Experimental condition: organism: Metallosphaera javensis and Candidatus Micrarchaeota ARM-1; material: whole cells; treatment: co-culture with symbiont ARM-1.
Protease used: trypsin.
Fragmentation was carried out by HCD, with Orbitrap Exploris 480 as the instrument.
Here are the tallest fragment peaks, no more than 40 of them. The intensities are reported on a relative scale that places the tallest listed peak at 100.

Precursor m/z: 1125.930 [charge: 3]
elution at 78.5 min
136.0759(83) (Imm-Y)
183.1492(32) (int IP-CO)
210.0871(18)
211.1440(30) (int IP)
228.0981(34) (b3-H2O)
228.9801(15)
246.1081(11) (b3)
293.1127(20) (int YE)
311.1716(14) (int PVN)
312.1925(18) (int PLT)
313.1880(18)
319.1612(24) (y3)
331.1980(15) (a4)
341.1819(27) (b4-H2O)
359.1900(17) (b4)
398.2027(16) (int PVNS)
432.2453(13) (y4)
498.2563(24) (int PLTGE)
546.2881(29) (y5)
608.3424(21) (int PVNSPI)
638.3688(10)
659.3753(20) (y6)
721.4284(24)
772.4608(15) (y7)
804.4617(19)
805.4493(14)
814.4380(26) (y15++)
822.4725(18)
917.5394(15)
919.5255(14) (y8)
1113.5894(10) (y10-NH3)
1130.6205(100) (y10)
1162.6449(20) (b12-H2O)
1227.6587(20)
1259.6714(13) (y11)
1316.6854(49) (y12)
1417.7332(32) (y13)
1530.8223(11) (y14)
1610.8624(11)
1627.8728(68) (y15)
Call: ASSIPVNSPIITLYEYPLTGEPNFLLNLGDK
ID confidence: 0.90
Other possibilities: none
Theoretical neutral mass: 3374.7650 Da
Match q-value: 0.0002
Neutral mass: 3374.768 Da